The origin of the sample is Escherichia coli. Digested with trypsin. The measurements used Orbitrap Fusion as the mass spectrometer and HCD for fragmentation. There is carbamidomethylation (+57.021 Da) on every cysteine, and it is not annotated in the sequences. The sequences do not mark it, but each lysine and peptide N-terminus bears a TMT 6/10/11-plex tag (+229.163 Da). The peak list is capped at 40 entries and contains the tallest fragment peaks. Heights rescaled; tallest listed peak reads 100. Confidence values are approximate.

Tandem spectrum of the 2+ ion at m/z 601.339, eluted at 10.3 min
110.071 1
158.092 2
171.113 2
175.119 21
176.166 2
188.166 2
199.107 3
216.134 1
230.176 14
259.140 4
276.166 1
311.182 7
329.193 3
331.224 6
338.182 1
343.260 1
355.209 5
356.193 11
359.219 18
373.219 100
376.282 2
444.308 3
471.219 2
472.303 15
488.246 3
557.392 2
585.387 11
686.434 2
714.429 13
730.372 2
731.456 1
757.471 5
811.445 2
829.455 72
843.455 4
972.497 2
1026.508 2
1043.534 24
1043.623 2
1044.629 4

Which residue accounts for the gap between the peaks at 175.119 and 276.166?
The residue matching the gap of 101.047 is threonine (T), residue mass 101.048.

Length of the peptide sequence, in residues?
Length: 8 residues.

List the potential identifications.
ELLEDPTR
Confidence: firm
Close rivals: none close

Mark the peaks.
mz,ion
373.219,y3
829.455,b5
175.119,y1
714.429,b4
585.387,b3
356.193,y3-NH3
355.209,y3-H2O
843.455,y7
259.140,y2-NH3
488.246,y4
199.107,PT internal
158.092,y1-NH3
730.372,y6
171.113,PT-CO internal
471.219,y4-NH3
811.445,b5-H2O
276.166,y2

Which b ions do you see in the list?
b3, b4 and b5.

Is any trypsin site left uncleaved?
No missed cleavages.

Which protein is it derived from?
Dihydrolipoyllysine-residue succinyltransferase component of 2-oxoglutarate dehydrogenase complex (sucB, P0AFG7), residues 393 to 400.

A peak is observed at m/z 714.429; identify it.
For m/z 714.429, the assignment is b4: the first 4 residues (ELLE), charge 1+.